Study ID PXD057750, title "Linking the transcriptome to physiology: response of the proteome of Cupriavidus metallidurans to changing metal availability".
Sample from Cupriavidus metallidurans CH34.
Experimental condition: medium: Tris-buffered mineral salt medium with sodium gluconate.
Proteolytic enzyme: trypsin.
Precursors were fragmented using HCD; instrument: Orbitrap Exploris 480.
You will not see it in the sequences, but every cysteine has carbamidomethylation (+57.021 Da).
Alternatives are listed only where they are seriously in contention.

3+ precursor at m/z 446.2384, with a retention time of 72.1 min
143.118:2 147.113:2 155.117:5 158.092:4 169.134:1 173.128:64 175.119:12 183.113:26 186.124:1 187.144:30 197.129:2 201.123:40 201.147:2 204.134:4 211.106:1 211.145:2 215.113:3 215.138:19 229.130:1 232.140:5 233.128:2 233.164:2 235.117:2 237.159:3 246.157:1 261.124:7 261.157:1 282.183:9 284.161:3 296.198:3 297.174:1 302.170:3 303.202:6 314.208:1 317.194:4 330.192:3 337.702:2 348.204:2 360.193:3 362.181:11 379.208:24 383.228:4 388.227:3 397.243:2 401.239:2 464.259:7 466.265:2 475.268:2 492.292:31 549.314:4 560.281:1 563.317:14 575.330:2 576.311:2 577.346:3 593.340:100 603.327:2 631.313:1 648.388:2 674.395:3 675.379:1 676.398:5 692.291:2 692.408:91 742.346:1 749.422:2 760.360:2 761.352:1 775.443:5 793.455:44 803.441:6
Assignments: 175.12 (y1 +R), 246.16 (y2 +A), 317.19 (y3 +A), 464.26 (y4 +F), 577.35 (y5 +L), 235.12 (b2 +HP), 348.20 (b3 +L), 560.28 (b5 +PD), 631.31 (b6 +A), 760.36 (b7 +E), 158.09 (y1-NH3), 229.13 (y2-NH3), 330.19 (b3-H2O), 742.35 (b7-H2O), 603.33 (a6)
Best match: HPLPDAELFAAR 0.90
PTMs: none
Theoretical neutral mass: 1335.6935 Da
Error: -0.1 ppm
Intensity explained: 7%
Bond coverage: 9 of 11
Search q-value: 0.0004
Precursor neutral mass: 1335.693 Da
Probable second peptide in the scan: VTVTIFGR (2+), giving 201.12 (b2), 232.14 (y2), 379.21 (y3), 401.24 (b4), 492.29 (y4), 593.34 (y5), 692.41 (y6), 793.46 (y7)